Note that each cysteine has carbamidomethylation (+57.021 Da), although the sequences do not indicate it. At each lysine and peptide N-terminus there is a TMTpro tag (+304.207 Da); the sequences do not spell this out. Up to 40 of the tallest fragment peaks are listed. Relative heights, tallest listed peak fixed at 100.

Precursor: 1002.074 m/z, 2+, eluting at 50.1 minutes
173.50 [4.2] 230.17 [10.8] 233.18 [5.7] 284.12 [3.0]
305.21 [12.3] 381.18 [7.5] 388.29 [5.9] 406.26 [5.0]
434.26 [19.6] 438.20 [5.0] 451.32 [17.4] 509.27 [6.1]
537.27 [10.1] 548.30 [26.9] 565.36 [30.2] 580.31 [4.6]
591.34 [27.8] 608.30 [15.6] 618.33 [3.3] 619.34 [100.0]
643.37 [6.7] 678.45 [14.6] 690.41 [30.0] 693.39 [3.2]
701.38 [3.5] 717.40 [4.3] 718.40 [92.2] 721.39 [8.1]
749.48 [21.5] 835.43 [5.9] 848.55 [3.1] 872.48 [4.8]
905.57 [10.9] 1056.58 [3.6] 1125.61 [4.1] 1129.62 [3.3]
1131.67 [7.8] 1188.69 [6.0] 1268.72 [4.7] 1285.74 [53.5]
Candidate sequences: {"ENAVPGPEGVAINK": "99%"}
Modifications: only the fixed ones; Theoretical neutral mass: 2002.1344 Da; Matched intensity: 86%; Backbone bonds with an ion: 12 of 13; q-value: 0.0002; Order not shown by the fragments: P7-E8
Fragment matches: int. GPE (284.12) | intact tag (305.21) | int. PGPE (381.18) | a1 (406.26) | b1 (434.26) | int. PGPEG (438.20) | y1 (451.32) | int. PGPEGV (537.27) | b2 (548.30) | y2 (565.36) | a3 (591.34) | b3 (619.34) | y10(2+) (643.37) | y3 (678.45) | a4 (690.41) | b4-NH3 (701.38) | b4 (718.40) | y4 (749.48) | y5 (848.55) | b6 (872.48) | y6 (905.57) | y8 (1131.67) | y9 (1188.69) | y10-NH3 (1268.72) | y10 (1285.74)

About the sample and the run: Source organism: Rattus norvegicus. The sample: material: whole brain. Protein digestion was performed with trypsin. Run on Orbitrap Fusion, fragmented with HCD.